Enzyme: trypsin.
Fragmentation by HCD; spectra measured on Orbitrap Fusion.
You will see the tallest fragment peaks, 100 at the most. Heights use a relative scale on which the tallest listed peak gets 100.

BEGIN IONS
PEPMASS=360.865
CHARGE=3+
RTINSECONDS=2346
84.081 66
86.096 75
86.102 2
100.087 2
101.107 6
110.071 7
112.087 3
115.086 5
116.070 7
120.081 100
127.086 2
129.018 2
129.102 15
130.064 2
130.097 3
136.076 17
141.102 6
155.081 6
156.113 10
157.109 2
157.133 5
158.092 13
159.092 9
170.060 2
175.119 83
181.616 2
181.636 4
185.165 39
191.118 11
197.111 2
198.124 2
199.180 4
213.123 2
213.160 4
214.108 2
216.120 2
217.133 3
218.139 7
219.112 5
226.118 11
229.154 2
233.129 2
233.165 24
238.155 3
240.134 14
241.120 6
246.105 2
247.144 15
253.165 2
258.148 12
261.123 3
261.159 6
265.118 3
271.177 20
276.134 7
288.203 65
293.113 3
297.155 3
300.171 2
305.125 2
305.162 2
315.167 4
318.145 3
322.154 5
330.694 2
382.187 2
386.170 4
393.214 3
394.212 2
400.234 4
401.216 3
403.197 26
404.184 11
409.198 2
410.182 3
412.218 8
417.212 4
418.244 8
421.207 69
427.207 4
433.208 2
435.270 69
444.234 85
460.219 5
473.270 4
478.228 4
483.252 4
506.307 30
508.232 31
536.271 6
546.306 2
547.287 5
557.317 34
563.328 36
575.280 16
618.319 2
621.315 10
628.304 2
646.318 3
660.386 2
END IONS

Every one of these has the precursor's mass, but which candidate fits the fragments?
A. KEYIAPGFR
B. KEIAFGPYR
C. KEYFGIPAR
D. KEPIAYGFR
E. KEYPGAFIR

E
For the b and y ions, the match counts are 5 for A, 2 for B, 5 for C, 2 for D and 11 for E.

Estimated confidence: 0.99
Identified fragments: 84.081 -> K-NH3 immonium; 86.096 -> L/I immonium; 101.107 -> a1; 112.087 -> R-NH3 immonium; 120.081 -> F immonium; 127.086 -> int PG-CO; 136.076 -> Y immonium; 155.081 -> int PG; 157.109 -> y1-H2O; 158.092 -> y1-NH3; 175.119 -> y1; 191.118 -> int AF-CO; 218.139 -> y3^2; 219.112 -> int AF; 226.118 -> int PGA; 233.129 -> int YP-CO; 233.165 -> int FI-CO; 240.134 -> b2-H2O; 241.120 -> b2-NH3; 261.123 -> int YP; 261.159 -> int FI; 265.118 -> int EY-CO; 271.177 -> y2-NH3; 276.134 -> int GAF; 288.203 -> y2; 293.113 -> int EY; 318.145 -> int YPG; 330.694 -> y6^2; 393.214 -> a3; 403.197 -> b3-H2O; 404.184 -> b3-NH3; 418.244 -> y3-NH3; 421.207 -> b3; 435.270 -> y3; 506.307 -> y4; 546.306 -> y5-NH3; 547.287 -> a5; 563.328 -> y5; 575.280 -> b5; 618.319 -> a6; 628.304 -> b6-H2O; 646.318 -> b6; 660.386 -> y6